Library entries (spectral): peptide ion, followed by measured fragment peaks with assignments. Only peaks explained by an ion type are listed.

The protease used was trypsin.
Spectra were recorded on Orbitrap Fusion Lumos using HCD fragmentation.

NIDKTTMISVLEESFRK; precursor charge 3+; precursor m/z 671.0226
(120.081, 245)(immonium F)  (129.103, 355)(y1-H2O)  (147.113, 154)(y1)
(200.140, 999)(a2)  (201.124, 187)(int IS)  (228.135, 352)(b2)
(454.747, 310)(y7++)  (493.754, 218)(b9-H2O++)  (537.317, 272)(y4)
(665.351, 241)(p-NH3+++)  (666.358, 528)(y5)  (770.907, 237)(y13++)
(795.402, 920)(y6)  (804.395, 229)(b7)  (834.954, 161)(y14++)
(835.456, 187)(y14++ 13C)  (892.469, 643)(y15++)  (908.486, 751)(y7)
(986.500, 221)(b9-H2O)  (1004.510, 193)(b9)  (1007.552, 156)(y8)
(1094.586, 353)(y9)
Chance of being right: 0.99

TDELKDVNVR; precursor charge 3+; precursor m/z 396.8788
(86.097, 999)(immonium L/I)  (102.055, 97)(immonium E)  (175.120, 317)(y1)
(217.083, 147)(b2)  (365.716, 90)(y6++)  (388.232, 92)(y3)
(477.775, 102)(y8-H2O++)  (487.301, 116)(y4)  (602.328, 312)(y5)
(730.424, 152)(y6)
Chance of being right: 0.99

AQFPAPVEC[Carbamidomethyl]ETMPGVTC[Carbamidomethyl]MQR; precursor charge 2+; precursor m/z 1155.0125
(169.098, 71)(int PA)  (169.134, 93)(int PV-CO)  (175.120, 88)(y1)
(183.077, 128)(b2-NH3)  (197.129, 63)(int PV)  (200.104, 435)(b2)
(245.130, 66)(int FP)  (316.167, 173)(int FPA)  (326.172, 117)(int PVE)
(347.173, 165)(b3)  (365.220, 108)(int PAPV)  (373.189, 47)(int QFP)
(427.199, 63)(b4-NH3)  (444.226, 55)(b4)  (494.263, 68)(int PAPVE)
(515.263, 51)(b5)  (594.251, 67)(y4)  (615.246, 53)(int PVEC[Carbamidomethyl]E)
(695.298, 176)(y5)  (716.294, 75)(int PVEC[Carbamidomethyl]ET)  (851.395, 43)(y7)
(897.887, 206)(y15++)  (933.409, 45)(y16++)  (948.441, 999)(y8)
(981.932, 163)(y17++)  (1055.466, 148)(y18++)  (1079.481, 150)(y9)
(1180.530, 160)(y10)  (1309.570, 66)(y11)  (1469.603, 96)(y12)
(1598.644, 83)(y13)  (1794.763, 85)(y15)
Chance of being right: 0.99